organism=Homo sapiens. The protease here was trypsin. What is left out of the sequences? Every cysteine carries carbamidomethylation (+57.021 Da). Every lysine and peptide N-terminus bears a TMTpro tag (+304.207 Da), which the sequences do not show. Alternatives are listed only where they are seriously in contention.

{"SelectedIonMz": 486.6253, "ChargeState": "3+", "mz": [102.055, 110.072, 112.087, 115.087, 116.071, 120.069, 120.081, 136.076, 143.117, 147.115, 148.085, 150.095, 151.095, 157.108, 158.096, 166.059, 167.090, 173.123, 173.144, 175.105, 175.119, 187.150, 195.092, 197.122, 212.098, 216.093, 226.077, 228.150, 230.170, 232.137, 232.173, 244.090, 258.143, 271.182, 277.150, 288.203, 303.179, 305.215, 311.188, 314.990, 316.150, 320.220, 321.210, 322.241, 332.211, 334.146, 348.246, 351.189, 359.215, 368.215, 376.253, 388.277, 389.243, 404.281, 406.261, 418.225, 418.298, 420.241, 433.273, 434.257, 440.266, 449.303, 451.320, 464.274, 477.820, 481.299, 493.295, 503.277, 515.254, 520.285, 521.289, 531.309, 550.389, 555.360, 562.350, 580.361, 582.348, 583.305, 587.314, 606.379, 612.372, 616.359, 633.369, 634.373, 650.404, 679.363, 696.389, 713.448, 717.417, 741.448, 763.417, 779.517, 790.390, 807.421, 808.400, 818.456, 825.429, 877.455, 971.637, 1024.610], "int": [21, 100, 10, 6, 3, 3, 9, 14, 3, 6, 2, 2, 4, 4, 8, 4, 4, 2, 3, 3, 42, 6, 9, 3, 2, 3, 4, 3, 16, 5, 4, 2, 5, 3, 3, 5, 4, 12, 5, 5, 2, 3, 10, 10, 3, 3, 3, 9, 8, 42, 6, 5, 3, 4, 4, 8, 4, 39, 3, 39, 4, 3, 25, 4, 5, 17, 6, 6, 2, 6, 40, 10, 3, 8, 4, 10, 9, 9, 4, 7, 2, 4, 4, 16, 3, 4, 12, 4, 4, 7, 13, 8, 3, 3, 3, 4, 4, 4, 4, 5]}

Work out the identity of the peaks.
451.320 (y1 +K), 580.361 (y2 +E), 717.417 (y3 +H), 359.215 (y3++), 1024.610 (y6 +PPL), 434.257 (b1 +E), 531.309 (b2 +P), 741.448 (b4 +PL), 562.350 (y2-H2O), 406.261 (a1), 713.448 (a4), 102.055 (imm E), 110.072 (imm H), 305.215 (intact tag)

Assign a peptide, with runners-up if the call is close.
EPPLHEK - 90%

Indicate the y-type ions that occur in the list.
y1, y2, y3 and y6.

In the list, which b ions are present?
b1, b2 and b4.